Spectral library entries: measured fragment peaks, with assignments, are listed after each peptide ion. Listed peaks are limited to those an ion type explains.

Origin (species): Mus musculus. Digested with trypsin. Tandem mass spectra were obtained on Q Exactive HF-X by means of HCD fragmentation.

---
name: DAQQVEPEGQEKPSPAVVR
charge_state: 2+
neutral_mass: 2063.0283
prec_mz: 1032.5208
data:
- [175.119, 9, "y1"]
- [187.072, 6, "b2"]
- [257.124, 12, "QQ internal"]
- [274.188, 5, "y2"]
- [315.129, 16, "b3"]
- [339.167, 5, "QVE-H2O internal"]
- [357.178, 6, "QVE internal"]
- [426.161, 5, "b4-NH3"]
- [443.189, 32, "b4"]
- [525.231, 6, "b5-NH3"]
- [541.226, 6, "PEGQE internal"]
- [541.347, 8, "y5"]
- [542.256, 27, "b5"]
- [653.289, 4, "b6-H2O"]
- [671.297, 15, "b6"]
- [697.377, 30, "y13²⁺"]
- [725.431, 49, "y7"]
- [752.896, 4, "y14-H2O²⁺"]
- [753.391, 7, "y14-NH3²⁺"]
- [761.904, 7, "y14²⁺"]
- [811.431, 5, "y15²⁺"]
- [811.939, 6, "y15²⁺ isotope"]
- [853.530, 14, "y8"]
- [866.953, 6, "y16-NH3²⁺"]
- [930.982, 4, "y17-NH3²⁺"]
- [939.496, 5, "y17²⁺"]
- [975.008, 8, "y18²⁺"]
- [982.570, 9, "y9"]
- [1023.519, 7, "precursor-H2O²⁺"]
- [1024.009, 15, "precursor-NH3²⁺"]
- [1167.650, 18, "y11"]
- [1393.747, 100, "y13"]
- [1504.780, 5, "y14-H2O"]
- [1522.787, 30, "y14"]
- [1621.849, 11, "y15"]
Probability: 99%